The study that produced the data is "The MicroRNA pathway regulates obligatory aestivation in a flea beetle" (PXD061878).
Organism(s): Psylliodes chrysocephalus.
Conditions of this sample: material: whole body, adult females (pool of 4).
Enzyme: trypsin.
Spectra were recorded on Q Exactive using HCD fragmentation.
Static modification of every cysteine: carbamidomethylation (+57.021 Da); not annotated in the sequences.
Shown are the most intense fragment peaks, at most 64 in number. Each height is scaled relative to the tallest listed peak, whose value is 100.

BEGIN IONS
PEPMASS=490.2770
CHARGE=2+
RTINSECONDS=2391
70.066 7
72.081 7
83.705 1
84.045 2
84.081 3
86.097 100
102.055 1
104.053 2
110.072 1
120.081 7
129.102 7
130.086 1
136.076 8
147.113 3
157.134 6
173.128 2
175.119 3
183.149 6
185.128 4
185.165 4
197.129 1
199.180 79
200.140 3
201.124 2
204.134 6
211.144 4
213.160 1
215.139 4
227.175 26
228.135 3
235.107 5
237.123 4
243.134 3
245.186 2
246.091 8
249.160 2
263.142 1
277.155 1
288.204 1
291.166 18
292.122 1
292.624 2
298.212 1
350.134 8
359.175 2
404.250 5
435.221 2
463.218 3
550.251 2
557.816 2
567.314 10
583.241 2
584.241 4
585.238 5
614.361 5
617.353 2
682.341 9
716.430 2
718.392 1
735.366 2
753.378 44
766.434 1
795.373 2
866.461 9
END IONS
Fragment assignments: 147.113 [y1], 204.134 [y2], 291.166 [y3], 404.250 [y4], 567.314 [y5], 682.341 [y6], 753.378 [y7], 866.461 [y8], 227.175 [b2], 298.212 [b3], 129.102 [y1-H2O], 130.086 [y1-NH3], 735.366 [y7-H2O], 199.180 [a2], 157.134 [int(LA-CO)], 173.128 [int(LS-CO)], 185.128 [int(LA)], 201.124 [int(LS)], 249.160 [int(YL-CO)], 277.155 [int(YL)], 350.134 [int(ADY)], 463.218 [int(LADY)], 84.081 [imm K-NH3], 86.097 [imm L/I], 136.076 [imm Y]
Best candidate: LLADYLSGK (0.99)
Modifications: none
Molecular formula: C45H74N10O14
Calculated monoisotopic mass: 978.5386 Da
Precursor mass error: +0.9 ppm
Backbone bonds with an ion: 8 of 8
Protein's organism: Psylliodes chrysocephalus
Measured neutral mass: 978.539 Da